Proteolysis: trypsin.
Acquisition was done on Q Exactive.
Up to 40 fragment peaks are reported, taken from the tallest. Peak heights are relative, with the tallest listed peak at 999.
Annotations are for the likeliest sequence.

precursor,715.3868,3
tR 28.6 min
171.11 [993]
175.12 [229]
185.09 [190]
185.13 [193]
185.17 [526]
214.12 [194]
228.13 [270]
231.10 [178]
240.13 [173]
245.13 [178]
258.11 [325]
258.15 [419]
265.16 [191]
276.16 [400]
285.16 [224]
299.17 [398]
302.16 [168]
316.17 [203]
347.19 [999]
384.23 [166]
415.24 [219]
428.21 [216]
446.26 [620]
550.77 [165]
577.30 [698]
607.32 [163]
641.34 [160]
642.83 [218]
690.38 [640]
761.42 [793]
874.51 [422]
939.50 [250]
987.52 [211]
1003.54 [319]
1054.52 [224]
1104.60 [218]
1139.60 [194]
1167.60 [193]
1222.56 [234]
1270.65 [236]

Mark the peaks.
276.16 is y2 | 347.19 is y3 | 446.26 is y4 | 577.30 is y5 | 690.38 is y6 | 761.42 is y7 | 874.51 is y8 | 1003.54 is y9 | 1104.60 is y10 | 987.52 is y17^2 | 171.11 is b2 | 299.17 is b3 | 428.21 is b4 | 939.50 is b8 | 1270.65 is b11 | 258.15 is y2-H2O | 185.13 is internal LA | 228.13 is internal VQ | 231.10 is internal TE | 245.13 is internal LM | 258.11 is internal QE | 302.16 is internal MVA | 316.17 is internal ALM | 415.24 is internal ALMV

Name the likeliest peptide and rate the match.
{"AVQEIRNQTTELALMVAEK": "firm"}

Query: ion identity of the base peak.
m/z 347.19, ion y3, the last 3 residues (AEK), charge 1+.

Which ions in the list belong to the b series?
b2, b3, b4, b8 and b11.

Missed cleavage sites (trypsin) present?
Missed sites: 1, after R6.

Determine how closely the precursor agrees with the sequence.
The m/z calculates to 715.3842, so the error is +3.7 ppm.